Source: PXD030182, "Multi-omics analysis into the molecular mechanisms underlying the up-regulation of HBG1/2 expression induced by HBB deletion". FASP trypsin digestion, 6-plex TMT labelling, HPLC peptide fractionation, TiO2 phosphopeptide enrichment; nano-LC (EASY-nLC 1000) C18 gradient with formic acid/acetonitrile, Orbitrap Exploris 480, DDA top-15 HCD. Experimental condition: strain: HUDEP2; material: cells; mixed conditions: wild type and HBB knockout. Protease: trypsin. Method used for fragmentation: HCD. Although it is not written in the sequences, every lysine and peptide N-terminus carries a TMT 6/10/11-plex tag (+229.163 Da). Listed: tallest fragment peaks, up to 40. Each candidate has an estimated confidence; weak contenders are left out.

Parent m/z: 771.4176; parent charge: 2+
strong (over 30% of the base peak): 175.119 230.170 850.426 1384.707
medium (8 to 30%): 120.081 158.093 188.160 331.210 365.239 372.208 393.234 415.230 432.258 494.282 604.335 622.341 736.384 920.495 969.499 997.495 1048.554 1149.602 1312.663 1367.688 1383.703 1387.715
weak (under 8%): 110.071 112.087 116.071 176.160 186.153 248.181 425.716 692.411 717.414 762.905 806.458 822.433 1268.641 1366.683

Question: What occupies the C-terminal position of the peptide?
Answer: R, that is, arginine.

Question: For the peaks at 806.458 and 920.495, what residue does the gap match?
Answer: Taking the difference yields 114.037, in agreement with asparagine (N), residue mass 114.043.

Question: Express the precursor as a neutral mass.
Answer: Subtract 1.00728 from the m/z and multiply the result by 2: 1540.821 Da.

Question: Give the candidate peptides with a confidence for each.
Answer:
1. YTQNNFITGVR (99%)

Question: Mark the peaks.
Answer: immonium R-NH3 (112.087), immonium F (120.081), y1-NH3 (158.093), y1 (175.119), cleaved tag (230.170), y3 (331.210), a1 (365.239), b1 (393.234), y4-NH3 (415.230), y4 (432.258), b2 (494.282), b3-H2O (604.335), b3 (622.341), y6 (692.411), b4 (736.384), p-NH3^2+ (762.905), y7 (806.458), a5 (822.433), b5 (850.426), y8 (920.495), a6 (969.499), b6 (997.495), y9 (1048.554), y10 (1149.602), b9 (1268.641)

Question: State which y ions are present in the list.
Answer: y1, y3, y4, y6, y7, y8, y9 and y10.

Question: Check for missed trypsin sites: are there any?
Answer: It has none.